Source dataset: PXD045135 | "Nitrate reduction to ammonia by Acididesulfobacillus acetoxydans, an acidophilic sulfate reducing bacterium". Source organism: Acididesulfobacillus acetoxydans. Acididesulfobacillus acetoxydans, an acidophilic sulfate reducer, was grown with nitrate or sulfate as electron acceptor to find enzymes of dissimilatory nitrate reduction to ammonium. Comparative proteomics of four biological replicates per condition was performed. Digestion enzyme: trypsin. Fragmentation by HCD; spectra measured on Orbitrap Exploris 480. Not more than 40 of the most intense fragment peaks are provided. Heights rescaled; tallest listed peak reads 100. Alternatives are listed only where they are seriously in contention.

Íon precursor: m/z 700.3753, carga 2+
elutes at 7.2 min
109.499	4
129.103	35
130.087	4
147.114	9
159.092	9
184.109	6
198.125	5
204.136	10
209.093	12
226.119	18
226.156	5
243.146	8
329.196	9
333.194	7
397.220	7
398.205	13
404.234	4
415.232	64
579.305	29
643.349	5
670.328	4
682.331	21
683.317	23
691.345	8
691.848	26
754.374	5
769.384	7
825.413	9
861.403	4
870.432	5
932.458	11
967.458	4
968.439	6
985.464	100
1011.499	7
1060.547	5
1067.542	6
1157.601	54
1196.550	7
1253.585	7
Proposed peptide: NKPKAEQEAAWK (confidence 0.99)
Error: +7.5 ppm
Intensity explained: 36%
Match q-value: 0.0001
Protein's organism: Acididesulfobacillus acetoxydans
Measured neutral mass: 1398.736 Da
Residues whose order the peaks leave open: E6-A9
Peak annotations:
109.499	4 n/a
129.103	35 y1-H2O
130.087	4 y1-NH3
147.114	9 y1
159.092	9 imm. W
184.109	6 n/a
198.125	5 n/a
204.136	10 n/a
209.093	12 n/a
226.119	18 b2-NH3
226.156	5 n/a
243.146	8 b2
329.196	9 n/a
333.194	7 y2
397.220	7 n/a
398.205	13 n/a
404.234	4 y3
415.232	64 n/a
579.305	29 y10^2+
643.349	5 y11^2+
670.328	4 n/a
682.331	21 n/a
683.317	23 n/a
691.345	8 n/a
691.848	26 n/a
754.374	5 n/a
769.384	7 n/a
825.413	9 n/a
861.403	4 y7
870.432	5 n/a
932.458	11 y8
967.458	4 n/a
968.439	6 n/a
985.464	100 n/a
1011.499	7 n/a
1060.547	5 y9
1067.542	6 b10
1157.601	54 y10
1196.550	7 n/a
1253.585	7 n/a
Likely interfering peptide: RGPEETVTDPNGK [z=2] - y2 204.136, y4 415.232, b7 769.384, b8 870.432, b9 985.464, b12 1253.585